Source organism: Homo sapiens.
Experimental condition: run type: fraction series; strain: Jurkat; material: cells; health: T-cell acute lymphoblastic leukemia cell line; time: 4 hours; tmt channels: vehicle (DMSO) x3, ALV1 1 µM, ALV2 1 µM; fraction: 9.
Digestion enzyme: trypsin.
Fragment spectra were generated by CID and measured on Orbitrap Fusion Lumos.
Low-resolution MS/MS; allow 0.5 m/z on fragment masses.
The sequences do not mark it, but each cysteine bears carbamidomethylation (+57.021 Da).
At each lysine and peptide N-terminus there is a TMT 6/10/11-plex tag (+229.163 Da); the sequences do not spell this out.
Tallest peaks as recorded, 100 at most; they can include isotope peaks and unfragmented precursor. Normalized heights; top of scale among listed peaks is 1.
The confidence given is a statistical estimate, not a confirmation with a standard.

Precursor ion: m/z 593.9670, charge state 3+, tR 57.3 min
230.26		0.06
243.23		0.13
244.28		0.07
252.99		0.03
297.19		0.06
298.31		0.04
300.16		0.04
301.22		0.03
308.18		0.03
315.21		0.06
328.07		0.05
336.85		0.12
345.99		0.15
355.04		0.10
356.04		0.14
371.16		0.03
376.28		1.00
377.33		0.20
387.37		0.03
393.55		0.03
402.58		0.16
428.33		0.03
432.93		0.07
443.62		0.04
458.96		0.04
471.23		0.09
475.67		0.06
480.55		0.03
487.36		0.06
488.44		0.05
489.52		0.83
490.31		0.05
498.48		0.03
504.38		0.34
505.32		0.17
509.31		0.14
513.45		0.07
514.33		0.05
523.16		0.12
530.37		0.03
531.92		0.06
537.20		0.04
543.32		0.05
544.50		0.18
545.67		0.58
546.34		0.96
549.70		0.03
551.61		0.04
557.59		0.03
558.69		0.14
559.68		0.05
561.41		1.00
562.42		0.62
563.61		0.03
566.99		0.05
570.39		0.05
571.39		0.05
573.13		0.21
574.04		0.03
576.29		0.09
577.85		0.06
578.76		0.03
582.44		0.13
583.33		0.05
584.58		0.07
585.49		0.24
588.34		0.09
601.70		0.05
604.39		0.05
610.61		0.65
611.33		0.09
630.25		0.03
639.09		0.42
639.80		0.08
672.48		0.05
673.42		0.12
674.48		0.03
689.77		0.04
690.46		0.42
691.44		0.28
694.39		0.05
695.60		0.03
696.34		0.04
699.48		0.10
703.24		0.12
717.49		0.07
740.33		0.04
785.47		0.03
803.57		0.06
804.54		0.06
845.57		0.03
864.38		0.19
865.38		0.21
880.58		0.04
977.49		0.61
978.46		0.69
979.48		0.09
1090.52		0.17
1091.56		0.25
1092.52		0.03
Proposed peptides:
1. DEDCDLLEGQK, probability 99%
Chemical formula: C68[13C]8H124N16[15N]2O28S
Calculated mass: 1778.8762 Da
Share of listed intensity explained: 48%
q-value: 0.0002
Protein: Protein odr-4 homolog (ODR4, Q5SWX8)
Protein positions: 228-238
Organism: Homo sapiens
Observed mass: 1778.879 Da
Order not fixed by the main ion series: D1-D5
Explained peaks: 345.99 -> y4(2+); 376.28 -> y1; 377.33 -> y1 13C; 402.58 -> y5(2+); 458.96 -> y6(2+); 487.36 -> y2-17; 489.52 -> b6(2+); 504.38 -> y2; 545.67 -> b7(2+); 561.41 -> y3; 588.34 -> p-18(3+); 610.61 -> b8(2+); 639.09 -> b9(2+); 672.48 -> y4-18; 673.42 -> y4-17; 674.48 -> y4-17 13C; 690.46 -> y4; 703.24 -> b10(2+); 803.57 -> y5; 864.38 -> b5; 977.49 -> b6; 1090.52 -> b7